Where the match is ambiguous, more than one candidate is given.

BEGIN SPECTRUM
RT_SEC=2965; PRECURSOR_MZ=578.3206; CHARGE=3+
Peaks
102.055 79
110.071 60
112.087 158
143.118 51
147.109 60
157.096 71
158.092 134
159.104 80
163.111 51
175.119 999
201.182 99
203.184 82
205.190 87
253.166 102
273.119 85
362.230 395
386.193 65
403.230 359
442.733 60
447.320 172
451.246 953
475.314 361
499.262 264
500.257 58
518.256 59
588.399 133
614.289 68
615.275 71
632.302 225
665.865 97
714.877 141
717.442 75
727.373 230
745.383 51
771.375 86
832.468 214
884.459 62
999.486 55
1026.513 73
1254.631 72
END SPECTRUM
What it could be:
  [iTRAQ8plex]-GLLEDLRNDLDR: confident
Calculated mass: 1731.9422 Da
Precursor error: -1.3 ppm
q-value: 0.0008
Taxon: Capra hircus
Ion assignments: 102.055 [imm(E)]; 112.087 [imm(R-NH3)]; 158.092 [y1-NH3]; 175.119 [y1]; 273.119 [y2-NH3]; 362.230 [b1]; 386.193 [y6-NH3²⁺]; 403.230 [y3]; 442.733 [y7-NH3²⁺]; 447.320 [a2]; 451.246 [y7²⁺]; 475.314 [b2]; 499.262 [int(DLRN)]; 518.256 [y4]; 588.399 [b3]; 614.289 [y5-H2O]; 615.275 [y5-NH3]; 632.302 [y5]; 665.865 [b9²⁺]; 717.442 [b4]; 771.375 [y6-NH3]; 832.468 [b5]; 884.459 [y7-NH3]; 999.486 [y8-NH3]

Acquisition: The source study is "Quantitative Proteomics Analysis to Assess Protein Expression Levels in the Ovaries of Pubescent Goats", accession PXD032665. The sample analysed here came from Capra hircus. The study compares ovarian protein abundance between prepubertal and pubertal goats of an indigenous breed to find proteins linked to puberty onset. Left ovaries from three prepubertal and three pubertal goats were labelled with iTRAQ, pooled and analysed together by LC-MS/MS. Sample conditions: strain: Anhui white goat; material: ovary; itraq mix: prepubertal and pubertal ovaries. Proteolysis: trypsin. Acquired on Q Exactive HF.